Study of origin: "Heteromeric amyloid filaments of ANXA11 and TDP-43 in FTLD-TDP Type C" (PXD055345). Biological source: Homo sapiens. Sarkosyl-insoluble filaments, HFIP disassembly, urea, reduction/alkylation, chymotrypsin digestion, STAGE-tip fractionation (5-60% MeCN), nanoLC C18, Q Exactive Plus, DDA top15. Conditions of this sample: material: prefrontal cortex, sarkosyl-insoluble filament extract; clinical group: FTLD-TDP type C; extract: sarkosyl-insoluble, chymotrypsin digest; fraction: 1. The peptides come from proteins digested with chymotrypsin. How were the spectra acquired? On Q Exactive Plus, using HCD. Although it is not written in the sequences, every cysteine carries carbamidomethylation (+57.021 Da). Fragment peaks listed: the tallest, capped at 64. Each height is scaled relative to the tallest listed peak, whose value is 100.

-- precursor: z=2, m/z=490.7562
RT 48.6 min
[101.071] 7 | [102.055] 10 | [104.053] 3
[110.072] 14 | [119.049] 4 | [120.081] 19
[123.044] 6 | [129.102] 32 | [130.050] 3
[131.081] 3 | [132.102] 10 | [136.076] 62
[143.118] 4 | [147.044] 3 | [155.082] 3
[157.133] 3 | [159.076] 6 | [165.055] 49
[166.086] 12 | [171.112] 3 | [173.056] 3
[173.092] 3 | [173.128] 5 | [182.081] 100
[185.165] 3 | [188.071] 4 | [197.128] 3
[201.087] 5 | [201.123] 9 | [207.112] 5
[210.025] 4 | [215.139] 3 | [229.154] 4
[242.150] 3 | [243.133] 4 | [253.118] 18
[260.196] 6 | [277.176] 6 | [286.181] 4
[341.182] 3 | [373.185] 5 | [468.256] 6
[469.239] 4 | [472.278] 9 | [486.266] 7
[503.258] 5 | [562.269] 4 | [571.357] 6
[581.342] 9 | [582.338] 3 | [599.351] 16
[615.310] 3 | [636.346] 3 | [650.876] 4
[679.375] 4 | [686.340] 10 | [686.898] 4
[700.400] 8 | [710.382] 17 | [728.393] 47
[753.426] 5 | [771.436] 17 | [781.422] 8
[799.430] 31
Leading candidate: ESRLIEAY
P(correct): 99%
Runners-up: n/a
Modified residues: none | Formula: C43H69N11O15 | Explained intensity: 56% | Cleavages seen: 5 of 7 | Protein: BRO1 domain-containing protein BROX (BROX, Q5VW32) | Position in protein: 176-183 | Taxon: Homo sapiens | Precursor neutral mass: 979.498 Da
Peak identities:
[101.071] 7 [n/a] | [102.055] 10 [a1] | [104.053] 3 [n/a]
[110.072] 14 [n/a] | [119.049] 4 [n/a] | [120.081] 19 [n/a]
[123.044] 6 [n/a] | [129.102] 32 [n/a] | [130.050] 3 [n/a]
[131.081] 3 [n/a] | [132.102] 10 [n/a] | [136.076] 62 [immonium Y]
[143.118] 4 [n/a] | [147.044] 3 [n/a] | [155.082] 3 [n/a]
[157.133] 3 [n/a] | [159.076] 6 [n/a] | [165.055] 49 [n/a]
[166.086] 12 [n/a] | [171.112] 3 [n/a] | [173.056] 3 [n/a]
[173.092] 3 [internal-EA-CO] | [173.128] 5 [n/a] | [182.081] 100 [y1]
[185.165] 3 [n/a] | [188.071] 4 [n/a] | [197.128] 3 [n/a]
[201.087] 5 [internal-EA] | [201.123] 9 [n/a] | [207.112] 5 [n/a]
[210.025] 4 [n/a] | [215.139] 3 [internal-IE-CO] | [229.154] 4 [n/a]
[242.150] 3 [n/a] | [243.133] 4 [internal-IE] | [253.118] 18 [y2]
[260.196] 6 [n/a] | [277.176] 6 [n/a] | [286.181] 4 [n/a]
[341.182] 3 [n/a] | [373.185] 5 [b3] | [468.256] 6 [b4-H2O]
[469.239] 4 [b4-NH3] | [472.278] 9 [n/a] | [486.266] 7 [b4]
[503.258] 5 [n/a] | [562.269] 4 [n/a] | [571.357] 6 [a5]
[581.342] 9 [b5-H2O] | [582.338] 3 [n/a] | [599.351] 16 [b5]
[615.310] 3 [n/a] | [636.346] 3 [n/a] | [650.876] 4 [n/a]
[679.375] 4 [n/a] | [686.340] 10 [n/a] | [686.898] 4 [n/a]
[700.400] 8 [a6] | [710.382] 17 [b6-H2O] | [728.393] 47 [b6]
[753.426] 5 [n/a] | [771.436] 17 [a7] | [781.422] 8 [b7-H2O]
[799.430] 31 [b7]